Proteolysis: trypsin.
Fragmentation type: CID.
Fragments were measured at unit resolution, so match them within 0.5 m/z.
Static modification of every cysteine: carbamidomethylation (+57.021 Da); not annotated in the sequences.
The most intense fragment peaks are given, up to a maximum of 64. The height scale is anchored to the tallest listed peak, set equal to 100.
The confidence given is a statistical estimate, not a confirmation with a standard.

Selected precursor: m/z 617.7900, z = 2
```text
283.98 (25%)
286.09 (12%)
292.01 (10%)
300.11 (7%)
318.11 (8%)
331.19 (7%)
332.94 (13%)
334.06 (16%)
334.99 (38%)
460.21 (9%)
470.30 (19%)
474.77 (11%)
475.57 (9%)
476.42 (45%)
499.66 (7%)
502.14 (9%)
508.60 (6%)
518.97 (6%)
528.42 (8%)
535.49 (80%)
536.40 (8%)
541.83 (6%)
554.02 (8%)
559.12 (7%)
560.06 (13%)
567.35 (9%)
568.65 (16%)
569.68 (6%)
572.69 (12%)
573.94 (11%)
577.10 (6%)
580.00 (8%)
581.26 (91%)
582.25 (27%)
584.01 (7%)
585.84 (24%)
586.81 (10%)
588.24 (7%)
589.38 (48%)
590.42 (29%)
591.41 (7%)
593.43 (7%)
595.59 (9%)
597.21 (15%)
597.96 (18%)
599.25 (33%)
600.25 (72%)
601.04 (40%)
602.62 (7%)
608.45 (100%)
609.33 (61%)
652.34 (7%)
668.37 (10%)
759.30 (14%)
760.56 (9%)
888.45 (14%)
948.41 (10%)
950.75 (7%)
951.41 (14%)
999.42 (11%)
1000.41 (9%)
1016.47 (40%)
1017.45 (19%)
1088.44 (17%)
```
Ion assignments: 331.19 (y3 +LAK); 460.21 (y4 +E); 759.30 (y7 +NNA); 888.45 (y8 +E); 1016.47 (y9 +Q); 1088.44 (b10); 999.42 (b9-H2O); 608.45 (parent-H2O++)
Match: AM[Oxidation]QENNAELAK
Confidence in the match: high, 99%
Molecular formula: C49H83N15O20S
Error: -0.4 ppm
Share of listed intensity explained: 17%
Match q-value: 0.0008
Precursor neutral mass: 1233.565 Da